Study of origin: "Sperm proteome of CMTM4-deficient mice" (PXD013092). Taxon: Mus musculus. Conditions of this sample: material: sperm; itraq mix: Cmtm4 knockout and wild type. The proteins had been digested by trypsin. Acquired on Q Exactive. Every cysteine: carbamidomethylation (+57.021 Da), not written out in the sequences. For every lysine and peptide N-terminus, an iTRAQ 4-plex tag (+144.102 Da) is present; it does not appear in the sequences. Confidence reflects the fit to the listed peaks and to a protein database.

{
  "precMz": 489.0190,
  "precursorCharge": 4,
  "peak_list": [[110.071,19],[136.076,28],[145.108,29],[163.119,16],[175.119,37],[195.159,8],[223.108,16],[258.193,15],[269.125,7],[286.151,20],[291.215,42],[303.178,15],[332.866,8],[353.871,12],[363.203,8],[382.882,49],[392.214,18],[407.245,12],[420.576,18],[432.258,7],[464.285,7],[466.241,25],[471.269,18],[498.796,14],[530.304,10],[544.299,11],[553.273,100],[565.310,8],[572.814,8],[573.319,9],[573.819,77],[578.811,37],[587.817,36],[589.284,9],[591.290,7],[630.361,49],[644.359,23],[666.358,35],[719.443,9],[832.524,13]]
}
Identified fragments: 136.076 (Imm-Y); 145.108 (intact tag); 175.119 (y1); 286.151 (y2-NH3); 303.178 (y2); 363.203 (b6^3); 392.214 (b7^3); 407.245 (b4-NH3^2); 464.285 (b5^2); 466.241 (y3); 544.299 (b6^2); 553.273 (y4); 578.811 (b7-H2O^2); 587.817 (b7^2); 644.359 (b8^2); 666.358 (y5)
Possible sequences:
1. KQERPCSLLSYQR (prob. 0.99)
Modified residues: only the fixed ones
Chemical formula: C78[13C]6H141N25[15N]2O24S
Precursor mass error: -1.9 ppm
Share of listed intensity explained: 50%
Bond coverage: 8 of 12
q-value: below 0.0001
Protein: Calicin (Ccin, Q8CDE2)
Measured neutral mass: 1952.047 Da
Order not fixed by the main ion series: K1-P5